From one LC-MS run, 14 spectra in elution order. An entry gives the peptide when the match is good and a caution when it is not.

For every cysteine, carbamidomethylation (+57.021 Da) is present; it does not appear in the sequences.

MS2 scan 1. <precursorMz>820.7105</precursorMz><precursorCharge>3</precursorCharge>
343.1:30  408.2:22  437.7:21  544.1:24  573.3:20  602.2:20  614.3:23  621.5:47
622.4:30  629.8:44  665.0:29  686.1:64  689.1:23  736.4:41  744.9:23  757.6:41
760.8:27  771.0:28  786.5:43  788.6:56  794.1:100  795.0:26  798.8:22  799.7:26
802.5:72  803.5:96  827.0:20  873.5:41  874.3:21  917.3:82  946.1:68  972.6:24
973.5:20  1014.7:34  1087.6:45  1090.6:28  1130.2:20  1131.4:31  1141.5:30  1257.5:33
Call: WM(+15.99)VHGTSHHLGLDVHDCSQAR with an M+1 precursor
Match probability: 0.90
Fragment annotation:
343.1:30 [unassigned]  408.2:22 [b7++]  437.7:21 [unassigned]  544.1:24 [unassigned]  573.3:20 [unassigned]  602.2:20 [b10++]  614.3:23 [unassigned]  621.5:47 [y5+]
622.4:30 [unassigned]  629.8:44 [y11++]  665.0:29 [unassigned]  686.1:64 [y12++]  689.1:23 [unassigned]  736.4:41 [y6+]  744.9:23 [unassigned]  757.6:41 [unassigned]
760.8:27 [unassigned]  771.0:28 [unassigned]  786.5:43 [unassigned]  788.6:56 [unassigned]  794.1:100 [b14++]  795.0:26 [unassigned]  798.8:22 [unassigned]  799.7:26 [unassigned]
802.5:72 [unassigned]  803.5:96 [unassigned]  827.0:20 [unassigned]  873.5:41 [y7+]  874.3:21 [y7+ iso1]  917.3:82 [y16++]  946.1:68 [unassigned]  972.6:24 [y8+]
973.5:20 [unassigned]  1014.7:34 [unassigned]  1087.6:45 [y9+]  1090.6:28 [unassigned]  1130.2:20 [unassigned]  1131.4:31 [unassigned]  1141.5:30 [unassigned]  1257.5:33 [unassigned]

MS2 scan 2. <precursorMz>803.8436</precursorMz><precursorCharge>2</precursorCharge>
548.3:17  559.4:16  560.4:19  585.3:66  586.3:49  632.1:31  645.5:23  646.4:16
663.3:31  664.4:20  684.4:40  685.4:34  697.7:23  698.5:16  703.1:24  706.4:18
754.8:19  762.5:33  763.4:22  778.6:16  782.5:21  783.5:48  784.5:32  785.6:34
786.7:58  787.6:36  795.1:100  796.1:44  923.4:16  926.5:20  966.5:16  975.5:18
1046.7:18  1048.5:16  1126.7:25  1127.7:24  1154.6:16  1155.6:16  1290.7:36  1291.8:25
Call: AMSYN(+0.98)NYVDTNSAR
Match probability: 0.30
Alternatives: AMSYNN(+0.98)YVDTNSAR, probability 0.25; AMSYNNYVDTN(+0.98)SAR, probability 0.05; anything else, probability 0.40
Fragment annotation for the first candidate:
548.3:17 [y5+]  559.4:16 [unassigned]  560.4:19 [unassigned]  585.3:66 [unassigned]  586.3:49 [unassigned]  632.1:31 [unassigned]  645.5:23 [unassigned]  646.4:16 [unassigned]
663.3:31 [y6+]  664.4:20 [unassigned]  684.4:40 [unassigned]  685.4:34 [unassigned]  697.7:23 [unassigned]  698.5:16 [unassigned]  703.1:24 [y12++]  706.4:18 [unassigned]
754.8:19 [unassigned]  762.5:33 [y7+]  763.4:22 [unassigned]  778.6:16 [unassigned]  782.5:21 [unassigned]  783.5:48 [unassigned]  784.5:32 [unassigned]  785.6:34 [unassigned]
786.7:58 [unassigned]  787.6:36 [unassigned]  795.1:100 [p-H2O++]  796.1:44 [unassigned]  923.4:16 [unassigned]  926.5:20 [b8-H2O+]  966.5:16 [unassigned]  975.5:18 [unassigned]
1046.7:18 [unassigned]  1048.5:16 [unassigned]  1126.7:25 [unassigned]  1127.7:24 [unassigned]  1154.6:16 [y10+]  1155.6:16 [unassigned]  1290.7:36 [unassigned]  1291.8:25 [unassigned]

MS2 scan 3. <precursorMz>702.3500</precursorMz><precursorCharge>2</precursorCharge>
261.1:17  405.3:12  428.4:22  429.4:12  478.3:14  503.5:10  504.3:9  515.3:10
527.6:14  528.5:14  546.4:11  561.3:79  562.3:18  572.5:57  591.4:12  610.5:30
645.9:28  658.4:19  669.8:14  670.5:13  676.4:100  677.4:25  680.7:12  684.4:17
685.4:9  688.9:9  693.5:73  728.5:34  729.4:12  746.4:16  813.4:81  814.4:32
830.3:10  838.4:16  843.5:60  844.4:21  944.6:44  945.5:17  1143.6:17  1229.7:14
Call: IFAQMHN(+0.98)GVMVR
Match probability: 0.99
Fragment annotation:
261.1:17 [b2+]  405.3:12 [y3+]  428.4:22 [unassigned]  429.4:12 [unassigned]  478.3:14 [unassigned]  503.5:10 [unassigned]  504.3:9 [y4+]  515.3:10 [unassigned]
527.6:14 [unassigned]  528.5:14 [unassigned]  546.4:11 [unassigned]  561.3:79 [y5+]  562.3:18 [y5+ iso1]  572.5:57 [y10++]  591.4:12 [b5+]  610.5:30 [unassigned]
645.9:28 [y11++]  658.4:19 [y6-H2O+]  669.8:14 [unassigned]  670.5:13 [unassigned]  676.4:100 [y6+]  677.4:25 [y6+ iso1]  680.7:12 [unassigned]  684.4:17 [unassigned]
685.4:9 [unassigned]  688.9:9 [unassigned]  693.5:73 [p-H2O++]  728.5:34 [b6+]  729.4:12 [b6+ iso1]  746.4:16 [unassigned]  813.4:81 [y7+]  814.4:32 [y7+ iso1]
830.3:10 [unassigned]  838.4:16 [unassigned]  843.5:60 [b7+]  844.4:21 [b7+ iso1]  944.6:44 [y8+]  945.5:17 [y8+ iso1]  1143.6:17 [y10+]  1229.7:14 [b11+]

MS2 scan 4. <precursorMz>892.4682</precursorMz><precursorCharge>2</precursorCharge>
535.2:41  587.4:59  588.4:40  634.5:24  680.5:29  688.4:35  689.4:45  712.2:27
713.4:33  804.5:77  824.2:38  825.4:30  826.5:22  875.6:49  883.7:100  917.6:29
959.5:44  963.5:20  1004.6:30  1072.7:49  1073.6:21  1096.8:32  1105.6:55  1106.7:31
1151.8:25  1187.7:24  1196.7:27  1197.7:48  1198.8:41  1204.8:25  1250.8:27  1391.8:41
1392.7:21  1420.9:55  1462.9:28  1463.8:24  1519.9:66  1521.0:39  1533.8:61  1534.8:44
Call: HLAAGFDFVHTPEITK with an M+1 precursor
Match probability: 0.45
Alternatives: anything else, probability 0.55
Fragment annotation:
535.2:41 [unassigned]  587.4:59 [y5+]  588.4:40 [unassigned]  634.5:24 [unassigned]  680.5:29 [unassigned]  688.4:35 [y6+]  689.4:45 [unassigned]  712.2:27 [b7+]
713.4:33 [unassigned]  804.5:77 [unassigned]  824.2:38 [unassigned]  825.4:30 [unassigned]  826.5:22 [unassigned]  875.6:49 [unassigned]  883.7:100 [unassigned]  917.6:29 [unassigned]
959.5:44 [unassigned]  963.5:20 [unassigned]  1004.6:30 [unassigned]  1072.7:49 [unassigned]  1073.6:21 [unassigned]  1096.8:32 [unassigned]  1105.6:55 [unassigned]  1106.7:31 [unassigned]
1151.8:25 [unassigned]  1187.7:24 [unassigned]  1196.7:27 [b11+]  1197.7:48 [unassigned]  1198.8:41 [unassigned]  1204.8:25 [unassigned]  1250.8:27 [unassigned]  1391.8:41 [unassigned]
1392.7:21 [unassigned]  1420.9:55 [unassigned]  1462.9:28 [unassigned]  1463.8:24 [unassigned]  1519.9:66 [unassigned]  1521.0:39 [unassigned]  1533.8:61 [unassigned]  1534.8:44 [unassigned]

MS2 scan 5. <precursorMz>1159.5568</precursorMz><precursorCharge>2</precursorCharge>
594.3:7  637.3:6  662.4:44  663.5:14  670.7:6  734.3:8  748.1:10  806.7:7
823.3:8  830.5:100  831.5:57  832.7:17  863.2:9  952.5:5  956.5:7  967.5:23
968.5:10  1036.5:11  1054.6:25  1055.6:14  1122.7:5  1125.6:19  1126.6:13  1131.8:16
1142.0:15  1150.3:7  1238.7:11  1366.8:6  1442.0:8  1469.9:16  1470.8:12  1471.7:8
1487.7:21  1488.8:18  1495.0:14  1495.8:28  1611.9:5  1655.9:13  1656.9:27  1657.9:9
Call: MDAYLNDGAQLASHPAPGVYAR with an M+1 precursor
Match probability: 0.75
Alternatives: MDAYLN(+0.98)DGAQLASHPAPGVYAR, probability 0.05; anything else, probability 0.20
Fragment annotation for the first candidate:
594.3:7 [b5+]  637.3:6 [unassigned]  662.4:44 [y6+]  663.5:14 [y6+ iso1]  670.7:6 [unassigned]  734.3:8 [unassigned]  748.1:10 [y15++]  806.7:7 [unassigned]
823.3:8 [b7+]  830.5:100 [y8+]  831.5:57 [y8+ iso1]  832.7:17 [unassigned]  863.2:9 [b8-NH3+]  952.5:5 [unassigned]  956.5:7 [unassigned]  967.5:23 [y9+]
968.5:10 [y9+ iso1]  1036.5:11 [unassigned]  1054.6:25 [y10+]  1055.6:14 [y10+ iso1]  1122.7:5 [unassigned]  1125.6:19 [y11+]  1126.6:13 [y11+ iso1]  1131.8:16 [unassigned]
1142.0:15 [unassigned]  1150.3:7 [p-H2O++]  1238.7:11 [y12+]  1366.8:6 [y13+]  1442.0:8 [unassigned]  1469.9:16 [unassigned]  1470.8:12 [unassigned]  1471.7:8 [unassigned]
1487.7:21 [b14+]  1488.8:18 [b14+ iso1]  1495.0:14 [y15+]  1495.8:28 [unassigned]  1611.9:5 [unassigned]  1655.9:13 [b16+]  1656.9:27 [unassigned]  1657.9:9 [unassigned]

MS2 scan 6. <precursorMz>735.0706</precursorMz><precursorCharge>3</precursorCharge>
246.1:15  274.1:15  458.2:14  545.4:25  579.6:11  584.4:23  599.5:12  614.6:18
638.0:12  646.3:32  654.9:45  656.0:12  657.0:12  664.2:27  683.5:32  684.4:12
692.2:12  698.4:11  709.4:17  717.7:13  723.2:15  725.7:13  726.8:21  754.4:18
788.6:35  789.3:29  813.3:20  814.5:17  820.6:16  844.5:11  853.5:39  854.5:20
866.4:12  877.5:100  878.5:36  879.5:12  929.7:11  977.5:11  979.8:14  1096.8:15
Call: KNDLIVAVN(+0.98)GTTVGSSTSLVAR
Match probability: 0.75
Alternatives: anything else, probability 0.25
Fragment annotation:
246.1:15 [y2+]  274.1:15 [unassigned]  458.2:14 [y4+]  545.4:25 [y5+]  579.6:11 [unassigned]  584.4:23 [b5+]  599.5:12 [unassigned]  614.6:18 [b12++]
638.0:12 [unassigned]  646.3:32 [y6+]  654.9:45 [b13-H2O++]  656.0:12 [unassigned]  657.0:12 [unassigned]  664.2:27 [b13++]  683.5:32 [b6+]  684.4:12 [b6+ iso1]
692.2:12 [unassigned]  698.4:11 [unassigned]  709.4:17 [unassigned]  717.7:13 [unassigned]  723.2:15 [unassigned]  725.7:13 [y15++]  726.8:21 [unassigned]  754.4:18 [b7+]
788.6:35 [unassigned]  789.3:29 [unassigned]  813.3:20 [unassigned]  814.5:17 [unassigned]  820.6:16 [y8+]  844.5:11 [unassigned]  853.5:39 [b8+]  854.5:20 [b8+ iso1]
866.4:12 [unassigned]  877.5:100 [y9+]  878.5:36 [y9+ iso1]  879.5:12 [unassigned]  929.7:11 [unassigned]  977.5:11 [unassigned]  979.8:14 [b20++]  1096.8:15 [unassigned]

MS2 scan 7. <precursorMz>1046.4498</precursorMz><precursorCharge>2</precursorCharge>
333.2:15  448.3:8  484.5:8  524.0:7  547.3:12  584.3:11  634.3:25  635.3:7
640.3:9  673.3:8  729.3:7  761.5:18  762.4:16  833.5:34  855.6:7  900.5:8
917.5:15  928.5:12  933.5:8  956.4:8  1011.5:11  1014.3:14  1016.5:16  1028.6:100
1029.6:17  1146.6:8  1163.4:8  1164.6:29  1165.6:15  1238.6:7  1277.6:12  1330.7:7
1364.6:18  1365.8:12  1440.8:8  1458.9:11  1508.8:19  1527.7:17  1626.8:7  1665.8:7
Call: ANESYYSIDSEAGAWN(+0.98)TGR
Match probability: 0.98
Fragment annotation:
333.2:15 [y3+]  448.3:8 [y4+]  484.5:8 [unassigned]  524.0:7 [unassigned]  547.3:12 [b5-H2O+]  584.3:11 [unassigned]  634.3:25 [y5+]  635.3:7 [y5+ iso1]
640.3:9 [unassigned]  673.3:8 [unassigned]  729.3:7 [unassigned]  761.5:18 [unassigned]  762.4:16 [unassigned]  833.5:34 [y8+]  855.6:7 [unassigned]  900.5:8 [a8+]
917.5:15 [unassigned]  928.5:12 [b8+]  933.5:8 [unassigned]  956.4:8 [unassigned]  1011.5:11 [unassigned]  1014.3:14 [unassigned]  1016.5:16 [unassigned]  1028.6:100 [unassigned]
1029.6:17 [unassigned]  1146.6:8 [y11-H2O+]  1163.4:8 [unassigned]  1164.6:29 [y11+]  1165.6:15 [y11+ iso1]  1238.6:7 [unassigned]  1277.6:12 [y12+]  1330.7:7 [b12+]
1364.6:18 [y13+]  1365.8:12 [unassigned]  1440.8:8 [b14-H2O+]  1458.9:11 [b14+]  1508.8:19 [unassigned]  1527.7:17 [y14+]  1626.8:7 [b15-H2O+]  1665.8:7 [unassigned]

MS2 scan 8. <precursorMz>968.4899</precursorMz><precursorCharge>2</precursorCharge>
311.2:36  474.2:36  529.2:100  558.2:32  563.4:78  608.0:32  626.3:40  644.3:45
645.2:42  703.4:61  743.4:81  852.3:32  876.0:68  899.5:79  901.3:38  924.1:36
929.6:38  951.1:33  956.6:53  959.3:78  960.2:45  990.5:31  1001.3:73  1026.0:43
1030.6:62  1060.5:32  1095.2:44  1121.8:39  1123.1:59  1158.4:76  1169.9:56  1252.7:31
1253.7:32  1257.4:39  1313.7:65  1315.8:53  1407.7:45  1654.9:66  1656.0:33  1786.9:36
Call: ADYGVN(+0.98)GDITSVVDPTGVR
Match probability: 0.70
Alternatives: anything else, probability 0.30
Fragment annotation:
311.2:36 [unassigned]  474.2:36 [unassigned]  529.2:100 [y5+]  558.2:32 [unassigned]  563.4:78 [unassigned]  608.0:32 [unassigned]  626.3:40 [unassigned]  644.3:45 [y6+]
645.2:42 [unassigned]  703.4:61 [unassigned]  743.4:81 [y7+]  852.3:32 [unassigned]  876.0:68 [unassigned]  899.5:79 [unassigned]  901.3:38 [unassigned]  924.1:36 [unassigned]
929.6:38 [y9+]  951.1:33 [unassigned]  956.6:53 [unassigned]  959.3:78 [p-H2O++]  960.2:45 [unassigned]  990.5:31 [unassigned]  1001.3:73 [unassigned]  1026.0:43 [unassigned]
1030.6:62 [y10+]  1060.5:32 [unassigned]  1095.2:44 [unassigned]  1121.8:39 [unassigned]  1123.1:59 [unassigned]  1158.4:76 [unassigned]  1169.9:56 [unassigned]  1252.7:31 [unassigned]
1253.7:32 [unassigned]  1257.4:39 [unassigned]  1313.7:65 [unassigned]  1315.8:53 [y13+]  1407.7:45 [b14+]  1654.9:66 [unassigned]  1656.0:33 [unassigned]  1786.9:36 [unassigned]

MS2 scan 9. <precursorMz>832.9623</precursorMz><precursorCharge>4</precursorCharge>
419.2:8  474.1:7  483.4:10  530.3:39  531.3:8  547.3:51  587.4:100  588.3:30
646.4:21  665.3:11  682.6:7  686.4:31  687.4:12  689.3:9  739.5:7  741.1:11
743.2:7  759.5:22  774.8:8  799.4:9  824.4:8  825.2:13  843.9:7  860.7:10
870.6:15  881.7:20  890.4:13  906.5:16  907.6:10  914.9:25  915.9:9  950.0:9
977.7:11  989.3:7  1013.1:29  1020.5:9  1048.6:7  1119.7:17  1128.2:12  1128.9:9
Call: FSYSPDKPLITDLSLVAKPGQTVAIVGPTGAGK with an M+1 precursor
Match probability: 0.90
Fragment annotation:
419.2:8 [unassigned]  474.1:7 [unassigned]  483.4:10 [unassigned]  530.3:39 [y6+]  531.3:8 [y6+ iso1]  547.3:51 [unassigned]  587.4:100 [y7+]  588.3:30 [y7+ iso1]
646.4:21 [unassigned]  665.3:11 [unassigned]  682.6:7 [unassigned]  686.4:31 [y8+]  687.4:12 [y8+ iso1]  689.3:9 [unassigned]  739.5:7 [b13++]  741.1:11 [y16++]
743.2:7 [unassigned]  759.5:22 [unassigned]  774.8:8 [unassigned]  799.4:9 [y9+]  824.4:8 [unassigned]  825.2:13 [unassigned]  843.9:7 [b24+++]  860.7:10 [unassigned]
870.6:15 [y10+]  881.7:20 [unassigned]  890.4:13 [unassigned]  906.5:16 [unassigned]  907.6:10 [unassigned]  914.9:25 [unassigned]  915.9:9 [unassigned]  950.0:9 [unassigned]
977.7:11 [y30+++]  989.3:7 [unassigned]  1013.1:29 [unassigned]  1020.5:9 [unassigned]  1048.6:7 [unassigned]  1119.7:17 [unassigned]  1128.2:12 [unassigned]  1128.9:9 [unassigned]

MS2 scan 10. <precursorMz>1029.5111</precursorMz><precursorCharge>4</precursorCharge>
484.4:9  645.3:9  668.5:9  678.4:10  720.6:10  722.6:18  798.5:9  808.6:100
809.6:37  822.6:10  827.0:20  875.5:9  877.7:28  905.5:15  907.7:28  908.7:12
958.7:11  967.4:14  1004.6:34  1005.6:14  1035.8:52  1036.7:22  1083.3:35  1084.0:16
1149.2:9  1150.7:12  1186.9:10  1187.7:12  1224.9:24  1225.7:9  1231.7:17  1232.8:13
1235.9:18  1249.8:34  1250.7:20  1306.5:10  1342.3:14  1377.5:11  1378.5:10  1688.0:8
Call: AKAEAGDLLFGNM(+15.99)DTWVLWNLTGGVN(+0.98)GGVHVTEPTNASR
Match probability: 0.45
Alternatives: anything else, probability 0.55
Fragment annotation:
484.4:9 [unassigned]  645.3:9 [y6+]  668.5:9 [unassigned]  678.4:10 [unassigned]  720.6:10 [y14++]  722.6:18 [unassigned]  798.5:9 [y16++]  808.6:100 [unassigned]
809.6:37 [unassigned]  822.6:10 [unassigned]  827.0:20 [y17++]  875.5:9 [y8+]  877.7:28 [y18++]  905.5:15 [unassigned]  907.7:28 [unassigned]  908.7:12 [unassigned]
958.7:11 [unassigned]  967.4:14 [unassigned]  1004.6:34 [unassigned]  1005.6:14 [unassigned]  1035.8:52 [unassigned]  1036.7:22 [unassigned]  1083.3:35 [y30+++]  1084.0:16 [y21++]
1149.2:9 [unassigned]  1150.7:12 [unassigned]  1186.9:10 [unassigned]  1187.7:12 [b12+]  1224.9:24 [unassigned]  1225.7:9 [unassigned]  1231.7:17 [unassigned]  1232.8:13 [unassigned]
1235.9:18 [unassigned]  1249.8:34 [unassigned]  1250.7:20 [unassigned]  1306.5:10 [unassigned]  1342.3:14 [unassigned]  1377.5:11 [unassigned]  1378.5:10 [unassigned]  1688.0:8 [unassigned]

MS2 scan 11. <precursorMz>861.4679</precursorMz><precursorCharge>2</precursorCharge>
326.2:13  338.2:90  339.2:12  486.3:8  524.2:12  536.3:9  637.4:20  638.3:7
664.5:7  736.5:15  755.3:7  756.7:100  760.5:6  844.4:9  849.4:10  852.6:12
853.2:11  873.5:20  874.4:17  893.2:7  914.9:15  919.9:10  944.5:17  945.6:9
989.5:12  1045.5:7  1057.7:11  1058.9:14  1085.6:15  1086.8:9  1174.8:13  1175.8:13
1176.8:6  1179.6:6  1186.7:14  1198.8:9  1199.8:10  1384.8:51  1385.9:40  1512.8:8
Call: PLPLDELAHVLADYR
Match probability: 0.99
Fragment annotation:
326.2:13 [unassigned]  338.2:90 [y2+]  339.2:12 [unassigned]  486.3:8 [unassigned]  524.2:12 [y4+]  536.3:9 [b5+]  637.4:20 [y5+]  638.3:7 [y5+ iso1]
664.5:7 [unassigned]  736.5:15 [y6+]  755.3:7 [unassigned]  756.7:100 [y13++]  760.5:6 [b7-H2O+]  844.4:9 [unassigned]  849.4:10 [b8+]  852.6:12 [p-H2O++]
853.2:11 [unassigned]  873.5:20 [y7+]  874.4:17 [unassigned]  893.2:7 [unassigned]  914.9:15 [unassigned]  919.9:10 [unassigned]  944.5:17 [y8+]  945.6:9 [y8+ iso1]
989.5:12 [unassigned]  1045.5:7 [unassigned]  1057.7:11 [y9+]  1058.9:14 [unassigned]  1085.6:15 [b10+]  1086.8:9 [b10+ iso1]  1174.8:13 [unassigned]  1175.8:13 [unassigned]
1176.8:6 [unassigned]  1179.6:6 [unassigned]  1186.7:14 [y10+]  1198.8:9 [b11+]  1199.8:10 [unassigned]  1384.8:51 [b13+]  1385.9:40 [b13+ iso1]  1512.8:8 [unassigned]

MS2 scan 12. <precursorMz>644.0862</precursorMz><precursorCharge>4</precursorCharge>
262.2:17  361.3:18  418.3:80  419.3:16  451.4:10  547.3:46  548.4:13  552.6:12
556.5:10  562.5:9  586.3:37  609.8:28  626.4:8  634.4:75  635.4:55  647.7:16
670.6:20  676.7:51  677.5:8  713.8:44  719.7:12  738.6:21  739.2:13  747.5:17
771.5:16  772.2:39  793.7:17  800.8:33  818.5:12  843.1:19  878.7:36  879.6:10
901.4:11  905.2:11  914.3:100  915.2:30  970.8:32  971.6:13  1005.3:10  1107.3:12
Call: TKEPGSN(+0.98)GEPLFLDVVAALSEGVSR
Match probability: 0.85
Alternatives: anything else, probability 0.15
Fragment annotation:
262.2:17 [y2+]  361.3:18 [y3+]  418.3:80 [y4+]  419.3:16 [y4+ iso1]  451.4:10 [b9++]  547.3:46 [y5+]  548.4:13 [y5+ iso1]  552.6:12 [unassigned]
556.5:10 [b11++]  562.5:9 [unassigned]  586.3:37 [unassigned]  609.8:28 [unassigned]  626.4:8 [unassigned]  634.4:75 [y6+]  635.4:55 [unassigned]  647.7:16 [unassigned]
670.6:20 [unassigned]  676.7:51 [unassigned]  677.5:8 [unassigned]  713.8:44 [unassigned]  719.7:12 [unassigned]  738.6:21 [unassigned]  739.2:13 [unassigned]  747.5:17 [y7+]
771.5:16 [unassigned]  772.2:39 [unassigned]  793.7:17 [b15++]  800.8:33 [unassigned]  818.5:12 [y8+]  843.1:19 [b16++]  878.7:36 [b17++]  879.6:10 [unassigned]
901.4:11 [b9+]  905.2:11 [b18-H2O++]  914.3:100 [b18++]  915.2:30 [unassigned]  970.8:32 [b19++]  971.6:13 [unassigned]  1005.3:10 [unassigned]  1107.3:12 [b22++]

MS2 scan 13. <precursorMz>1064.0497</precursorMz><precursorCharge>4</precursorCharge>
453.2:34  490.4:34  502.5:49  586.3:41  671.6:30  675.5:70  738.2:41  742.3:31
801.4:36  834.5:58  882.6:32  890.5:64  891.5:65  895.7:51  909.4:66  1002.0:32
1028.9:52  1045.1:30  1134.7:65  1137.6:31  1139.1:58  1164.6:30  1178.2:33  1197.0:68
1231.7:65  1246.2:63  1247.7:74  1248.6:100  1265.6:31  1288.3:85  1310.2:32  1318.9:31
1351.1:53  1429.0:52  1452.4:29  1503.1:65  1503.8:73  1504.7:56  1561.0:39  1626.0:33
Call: HGIVTPDLGLMNPNAFLAVAINYLFSHRPEWSTDTAVGK with an M+1 precursor
Match probability: 0.50
Alternatives: anything else, probability 0.50
Fragment annotation:
453.2:34 [unassigned]  490.4:34 [b5-H2O+]  502.5:49 [b10++]  586.3:41 [unassigned]  671.6:30 [unassigned]  675.5:70 [unassigned]  738.2:41 [unassigned]  742.3:31 [unassigned]
801.4:36 [unassigned]  834.5:58 [unassigned]  882.6:32 [unassigned]  890.5:64 [b9+]  891.5:65 [unassigned]  895.7:51 [unassigned]  909.4:66 [unassigned]  1002.0:32 [unassigned]
1028.9:52 [unassigned]  1045.1:30 [unassigned]  1134.7:65 [b11+]  1137.6:31 [unassigned]  1139.1:58 [unassigned]  1164.6:30 [unassigned]  1178.2:33 [unassigned]  1197.0:68 [unassigned]
1231.7:65 [y22++]  1246.2:63 [unassigned]  1247.7:74 [unassigned]  1248.6:100 [b12+]  1265.6:31 [unassigned]  1288.3:85 [y23++]  1310.2:32 [unassigned]  1318.9:31 [unassigned]
1351.1:53 [unassigned]  1429.0:52 [unassigned]  1452.4:29 [unassigned]  1503.1:65 [y27++]  1503.8:73 [unassigned]  1504.7:56 [unassigned]  1561.0:39 [unassigned]  1626.0:33 [unassigned]

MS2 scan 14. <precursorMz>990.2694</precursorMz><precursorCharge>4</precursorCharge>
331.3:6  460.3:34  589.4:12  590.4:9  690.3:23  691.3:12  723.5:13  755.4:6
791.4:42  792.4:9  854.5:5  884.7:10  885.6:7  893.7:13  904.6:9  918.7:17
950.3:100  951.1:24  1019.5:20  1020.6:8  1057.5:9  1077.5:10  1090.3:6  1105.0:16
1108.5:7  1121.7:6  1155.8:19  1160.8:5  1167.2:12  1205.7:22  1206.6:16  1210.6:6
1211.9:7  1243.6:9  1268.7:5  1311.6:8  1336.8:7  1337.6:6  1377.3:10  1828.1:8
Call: HN(+0.98)ELLGATIIGHDVSDLIPVLTLAQMWDITTEEVGR
Match probability: 0.45
Alternatives: HNELLGATIIGHDVSDLIPVLTLAQMWDITTEEVGR with an M+1 precursor, probability 0.20; anything else, probability 0.35
Fragment annotation for the first candidate:
331.3:6 [y3+]  460.3:34 [y4+]  589.4:12 [y5+]  590.4:9 [unassigned]  690.3:23 [y6+]  691.3:12 [y6+ iso1]  723.5:13 [unassigned]  755.4:6 [unassigned]
791.4:42 [y7+]  792.4:9 [y7+ iso1]  854.5:5 [unassigned]  884.7:10 [unassigned]  885.6:7 [unassigned]  893.7:13 [unassigned]  904.6:9 [y8+]  918.7:17 [b26+++]
950.3:100 [b18++]  951.1:24 [unassigned]  1019.5:20 [y9+]  1020.6:8 [y9+ iso1]  1057.5:9 [unassigned]  1077.5:10 [y19-H2O++]  1090.3:6 [b30+++]  1105.0:16 [b21++]
1108.5:7 [unassigned]  1121.7:6 [unassigned]  1155.8:19 [b22++]  1160.8:5 [unassigned]  1167.2:12 [b32+++]  1205.7:22 [y10+]  1206.6:16 [y10+ iso1]  1210.6:6 [unassigned]
1211.9:7 [unassigned]  1243.6:9 [unassigned]  1268.7:5 [unassigned]  1311.6:8 [b25++]  1336.8:7 [y11+]  1337.6:6 [y11+ iso1]  1377.3:10 [b26++]  1828.1:8 [unassigned]

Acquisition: The biological source of the sample is Cutibacterium granulosum DSM 20700. The sample was digested using trypsin. The spectra come from Orbitrap Fusion Lumos, and fragmentation was by CID. Fragment tolerance: 0.5 m/z.